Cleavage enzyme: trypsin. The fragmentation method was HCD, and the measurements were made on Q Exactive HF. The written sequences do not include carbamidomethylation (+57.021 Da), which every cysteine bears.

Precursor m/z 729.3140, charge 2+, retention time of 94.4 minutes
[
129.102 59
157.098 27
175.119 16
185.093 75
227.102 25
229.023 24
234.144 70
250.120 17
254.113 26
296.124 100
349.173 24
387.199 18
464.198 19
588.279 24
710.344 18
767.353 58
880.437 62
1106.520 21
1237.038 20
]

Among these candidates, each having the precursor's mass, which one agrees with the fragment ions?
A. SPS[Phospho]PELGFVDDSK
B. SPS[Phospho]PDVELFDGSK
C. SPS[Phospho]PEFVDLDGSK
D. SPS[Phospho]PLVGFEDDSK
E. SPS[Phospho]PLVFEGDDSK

Answer: A
Compare the matched b and y ions: 8 for A, 3 for B, 4 for C, 5 for D and 5 for E.

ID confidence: very strong, 99%
Assigned peaks: {"y1-H2O": 129.10, "a2": 157.10, "b2": 185.09, "internal PE": 227.10, "y2": 234.14, "b3-H3PO4": 254.11, "y3": 349.17, "y4": 464.20, "y11-H3PO4^2": 588.28, "y6": 710.34, "y7": 767.35, "y8": 880.44, "y10": 1106.52}